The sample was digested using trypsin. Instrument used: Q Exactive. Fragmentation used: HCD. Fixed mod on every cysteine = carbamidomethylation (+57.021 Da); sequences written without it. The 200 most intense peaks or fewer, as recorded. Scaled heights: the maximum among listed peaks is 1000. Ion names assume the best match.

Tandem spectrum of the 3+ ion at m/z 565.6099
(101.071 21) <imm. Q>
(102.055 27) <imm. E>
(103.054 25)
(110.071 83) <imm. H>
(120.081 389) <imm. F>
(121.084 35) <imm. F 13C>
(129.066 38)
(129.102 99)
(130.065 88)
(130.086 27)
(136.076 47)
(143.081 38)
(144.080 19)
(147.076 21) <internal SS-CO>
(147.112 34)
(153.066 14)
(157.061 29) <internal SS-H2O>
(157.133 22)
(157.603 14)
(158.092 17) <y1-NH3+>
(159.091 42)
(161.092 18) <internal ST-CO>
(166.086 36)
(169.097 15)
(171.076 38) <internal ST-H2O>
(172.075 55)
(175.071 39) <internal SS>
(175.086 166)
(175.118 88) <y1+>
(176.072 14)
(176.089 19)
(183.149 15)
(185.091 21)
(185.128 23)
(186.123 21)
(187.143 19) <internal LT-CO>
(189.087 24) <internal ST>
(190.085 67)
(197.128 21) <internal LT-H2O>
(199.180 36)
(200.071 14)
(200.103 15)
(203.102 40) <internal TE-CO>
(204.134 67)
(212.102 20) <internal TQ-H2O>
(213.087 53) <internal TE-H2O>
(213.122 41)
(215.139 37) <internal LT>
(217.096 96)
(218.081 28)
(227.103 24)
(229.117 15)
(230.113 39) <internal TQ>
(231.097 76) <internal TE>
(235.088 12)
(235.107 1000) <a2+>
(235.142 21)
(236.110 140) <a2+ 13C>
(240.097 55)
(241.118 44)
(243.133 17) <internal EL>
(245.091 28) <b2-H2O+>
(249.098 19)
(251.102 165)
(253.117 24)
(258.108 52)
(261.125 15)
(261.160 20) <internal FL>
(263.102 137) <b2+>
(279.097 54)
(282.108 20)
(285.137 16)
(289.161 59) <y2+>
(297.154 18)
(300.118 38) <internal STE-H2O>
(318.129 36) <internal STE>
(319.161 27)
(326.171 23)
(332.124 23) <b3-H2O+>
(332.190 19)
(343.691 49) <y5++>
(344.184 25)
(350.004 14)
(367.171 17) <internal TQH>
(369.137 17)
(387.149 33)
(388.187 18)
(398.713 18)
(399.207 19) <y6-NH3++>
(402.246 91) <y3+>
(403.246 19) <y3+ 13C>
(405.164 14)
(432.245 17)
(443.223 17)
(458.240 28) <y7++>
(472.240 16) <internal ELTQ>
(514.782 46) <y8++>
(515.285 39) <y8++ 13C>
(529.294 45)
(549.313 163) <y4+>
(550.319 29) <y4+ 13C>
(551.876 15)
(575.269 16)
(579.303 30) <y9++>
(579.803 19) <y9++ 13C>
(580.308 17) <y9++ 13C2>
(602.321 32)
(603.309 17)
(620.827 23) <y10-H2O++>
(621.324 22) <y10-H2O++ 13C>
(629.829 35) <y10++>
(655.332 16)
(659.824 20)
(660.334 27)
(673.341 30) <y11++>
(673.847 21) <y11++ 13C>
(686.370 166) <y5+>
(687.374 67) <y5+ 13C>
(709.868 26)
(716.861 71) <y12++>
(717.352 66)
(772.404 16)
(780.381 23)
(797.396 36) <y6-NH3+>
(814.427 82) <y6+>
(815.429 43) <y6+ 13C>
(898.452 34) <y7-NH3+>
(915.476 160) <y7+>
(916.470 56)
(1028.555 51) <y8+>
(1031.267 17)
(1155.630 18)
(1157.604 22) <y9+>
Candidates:
1. DFSSTELTQHFLNR 99%
Mods: none
Calculated monoisotopic mass: 1693.8060 Da
Precursor error: +1.1 ppm
Explained intensity: 62%
Bond coverage: 12 of 13
Order not shown by the fragments: D1-F2